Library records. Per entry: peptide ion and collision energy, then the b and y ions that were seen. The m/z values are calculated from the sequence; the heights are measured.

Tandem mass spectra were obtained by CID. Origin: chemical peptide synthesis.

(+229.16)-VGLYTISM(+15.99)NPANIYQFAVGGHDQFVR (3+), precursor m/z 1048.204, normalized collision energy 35
```
MZ=329.2386; y=2; ion=b1
MZ=386.2601; y=4; ion=b2
MZ=401.2037; y=2; ion=y6++
MZ=421.2558; y=4; ion=y3
MZ=429.7145; y=2; ion=y7++
MZ=458.2252; y=3; ion=y8++
MZ=499.3441; y=9; ion=b3
MZ=507.7594; y=5; ion=y9++
MZ=543.2780; y=5; ion=y10++
MZ=549.3143; y=17; ion=y4
MZ=616.8122; y=6; ion=y11++
MZ=662.4075; y=20; ion=b4
MZ=664.3413; y=12; ion=y5
MZ=680.8415; y=4; ion=y12++
MZ=762.3731; y=13; ion=y13++
MZ=763.4551; y=23; ion=b5
MZ=801.4002; y=18; ion=y6
MZ=818.9152; y=7; ion=y14++
MZ=858.4217; y=39; ion=y7
MZ=875.9366; y=5; ion=y15++
MZ=876.5392; y=59; ion=b6
MZ=911.4552; y=4; ion=y16++
MZ=915.4431; y=100; ion=y8
MZ=959.9816; y=14; ion=y17++
MZ=963.5712; y=18; ion=b7
MZ=1014.5115; y=43; ion=y9
MZ=1017.0031; y=91; ion=y18++
MZ=1085.5487; y=39; ion=y10
MZ=1090.5208; y=4; ion=y19++
MZ=1110.6067; y=12; ion=b8
MZ=1134.0367; y=3; ion=y20++
MZ=1190.5787; y=2; ion=y21++
MZ=1224.6495; y=38; ion=b9
MZ=1232.6171; y=37; ion=y11
MZ=1240.1357; y=6; ion=b21++
MZ=1241.1027; y=8; ion=y22++
MZ=1297.6492; y=13; ion=b22++
MZ=1321.7024; y=3; ion=b10
MZ=1322.6343; y=5; ion=y23++
MZ=1360.6757; y=19; ion=y12
MZ=1361.6785; y=18; ion=b23++
MZ=1379.1763; y=1; ion=y24++
MZ=1392.7395; y=10; ion=b11
MZ=1407.6870; y=5; ion=y25++
MZ=1435.2126; y=2; ion=b24++
MZ=1484.7468; y=11; ion=b25++
MZ=1506.7823; y=11; ion=b12
MZ=1523.7390; y=30; ion=y13
MZ=1619.8665; y=12; ion=b13
MZ=1636.8230; y=5; ion=y14
MZ=1750.8660; y=5; ion=y15
MZ=1782.9298; y=4; ion=b14
MZ=1910.9884; y=1; ion=b15
MZ=1918.9558; y=2; ion=y17
```

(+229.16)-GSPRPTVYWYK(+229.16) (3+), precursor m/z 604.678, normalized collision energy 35
```
MZ=287.1917; y=4; ion=b1
MZ=314.1924; y=24; ion=b4++
MZ=374.2237; y=24; ion=b2
MZ=376.2757; y=64; ion=y1
MZ=413.2426; y=4; ion=b6++
MZ=444.7445; y=12; ion=y4++
MZ=462.7769; y=4; ion=b7++
MZ=471.2765; y=4; ion=b3
MZ=539.3391; y=100; ion=y2
MZ=544.3085; y=24; ion=b8++
MZ=544.8026; y=4; ion=y6++
MZ=593.3289; y=12; ion=y7++
MZ=627.3776; y=8; ion=b4
MZ=637.3481; y=24; ion=b9++
MZ=718.8798; y=28; ion=b10++
MZ=719.9059; y=24; ion=y9++
MZ=724.4304; y=4; ion=b5
MZ=725.4184; y=60; ion=y3
MZ=763.4219; y=12; ion=y10++
MZ=888.4817; y=40; ion=y4
MZ=924.5464; y=4; ion=b7
MZ=987.5501; y=8; ion=y5
MZ=1087.6097; y=8; ion=b8
MZ=1088.5978; y=4; ion=y6
MZ=1185.6505; y=20; ion=y7
MZ=1273.6891; y=4; ion=b9
```

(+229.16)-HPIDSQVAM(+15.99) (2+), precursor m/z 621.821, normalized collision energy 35
```
MZ=237.0903; y=22; ion=y2
MZ=336.1588; y=7; ion=y3
MZ=346.7001; y=1; ion=b4++
MZ=367.2291; y=13; ion=b1
MZ=390.2161; y=1; ion=b5++
MZ=454.2454; y=49; ion=b6++
MZ=464.2173; y=3; ion=y4
MZ=503.7796; y=100; ion=b7++
MZ=539.2982; y=82; ion=b8++
MZ=551.2494; y=13; ion=y5
MZ=577.3660; y=13; ion=b3
MZ=666.2763; y=3; ion=y6
MZ=692.3929; y=15; ion=b4
MZ=779.4249; y=6; ion=b5
MZ=876.4131; y=12; ion=y8
MZ=907.4835; y=24; ion=b6
MZ=1006.5519; y=60; ion=b7
MZ=1077.5890; y=47; ion=b8
```

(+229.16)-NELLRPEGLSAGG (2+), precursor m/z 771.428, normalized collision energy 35
```
MZ=291.1299; y=2; ion=y4
MZ=344.2131; y=12; ion=b1
MZ=461.2354; y=2; ion=y6
MZ=473.2557; y=40; ion=b2
MZ=476.7925; y=10; ion=b6++
MZ=541.3138; y=100; ion=b7++
MZ=569.8245; y=10; ion=b8++
MZ=586.3398; y=25; ion=b3
MZ=599.8250; y=2; ion=y12++
MZ=626.3666; y=25; ion=b9++
MZ=669.8826; y=53; ion=b10++
MZ=687.3308; y=35; ion=y8
MZ=699.4238; y=24; ion=b4
MZ=705.4011; y=63; ion=b11++
MZ=733.9119; y=26; ion=b12++
MZ=843.4319; y=17; ion=y9
MZ=855.5250; y=32; ion=b5
MZ=952.5778; y=2; ion=b6
MZ=956.5160; y=17; ion=y10
MZ=1069.6000; y=38; ion=y11
MZ=1081.6204; y=7; ion=b7
MZ=1138.6418; y=2; ion=b8
MZ=1198.6426; y=12; ion=y12
MZ=1251.7258; y=8; ion=b9
MZ=1338.7579; y=2; ion=b10
```

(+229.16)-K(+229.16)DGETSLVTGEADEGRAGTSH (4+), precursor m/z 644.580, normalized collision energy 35
```
MZ=243.1088; y=2; ion=y2
MZ=343.1725; y=6; ion=y7++
MZ=344.1565; y=1; ion=y3
MZ=351.7312; y=17; ion=b2++
MZ=380.2419; y=1; ion=b3++
MZ=401.1779; y=2; ion=y4
MZ=407.6937; y=10; ion=y8++
MZ=444.7632; y=8; ion=b4++
MZ=465.2072; y=3; ion=y9++
MZ=472.2150; y=3; ion=y5
MZ=495.2870; y=6; ion=b5++
MZ=500.7258; y=14; ion=y10++
MZ=529.5850; y=19; ion=y16+++
MZ=538.8030; y=20; ion=b6++
MZ=565.2471; y=2; ion=y11++
MZ=587.4281; y=12; ion=b1
MZ=593.7578; y=7; ion=y12++
MZ=595.3451; y=74; ion=b7++
MZ=625.2889; y=1; ion=y19+++
MZ=628.3162; y=2; ion=y6
MZ=685.3376; y=10; ion=y7
MZ=693.8159; y=3; ion=y14++
MZ=695.4031; y=23; ion=b9++
MZ=702.4550; y=21; ion=b2
MZ=723.9139; y=19; ion=b10++
MZ=725.7147; y=7; ion=b17+++
MZ=744.7218; y=9; ion=b18+++
MZ=750.3578; y=2; ion=y15++
MZ=778.4044; y=29; ion=b19+++
MZ=788.4351; y=24; ion=b11++
MZ=807.4150; y=100; ion=b20+++
MZ=814.3802; y=11; ion=y8
MZ=823.9537; y=10; ion=b12++
MZ=844.3977; y=3; ion=y17++
MZ=881.4672; y=47; ion=b13++
MZ=888.5191; y=1; ion=b4
MZ=929.4072; y=14; ion=y9
MZ=937.4297; y=9; ion=y19++
MZ=945.9885; y=4; ion=b14++
MZ=1000.4443; y=7; ion=y10
MZ=1129.4868; y=2; ion=y11
MZ=1186.5083; y=2; ion=y12
MZ=1189.6829; y=1; ion=b7
MZ=1287.5560; y=3; ion=y13
MZ=1288.7513; y=3; ion=b8
```

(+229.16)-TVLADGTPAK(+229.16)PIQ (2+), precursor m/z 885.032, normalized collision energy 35
```
MZ=331.2179; y=6; ion=b1
MZ=357.2133; y=3; ion=y3
MZ=430.2863; y=16; ion=b2
MZ=543.3704; y=22; ion=b3
MZ=613.8508; y=1; ion=y10++
MZ=614.4075; y=15; ion=b4
MZ=706.9293; y=100; ion=b10++
MZ=714.4711; y=10; ion=y4
MZ=729.4344; y=95; ion=b5
MZ=755.4557; y=9; ion=b11++
MZ=785.5082; y=4; ion=y5
MZ=786.4559; y=11; ion=b6
MZ=811.9977; y=58; ion=b12++
MZ=887.5035; y=4; ion=b7
MZ=983.6087; y=7; ion=y7
MZ=984.5563; y=2; ion=b8
MZ=1040.6301; y=63; ion=y8
MZ=1055.5934; y=6; ion=b9
MZ=1155.6571; y=13; ion=y9
MZ=1226.6942; y=13; ion=y10
MZ=1339.7783; y=7; ion=y11
MZ=1412.8513; y=11; ion=b10
MZ=1438.8467; y=4; ion=y12
```

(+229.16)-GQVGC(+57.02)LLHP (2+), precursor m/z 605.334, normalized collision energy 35
```
MZ=253.1295; y=4; ion=y2
MZ=366.2136; y=2; ion=y3
MZ=479.2976; y=4; ion=y4
MZ=514.3187; y=1; ion=b3
MZ=547.8026; y=100; ion=b8++
MZ=571.3401; y=2; ion=b4
MZ=731.3708; y=4; ion=b5
MZ=844.4548; y=12; ion=b6
MZ=957.5389; y=49; ion=b7
MZ=1094.5978; y=1; ion=b8
```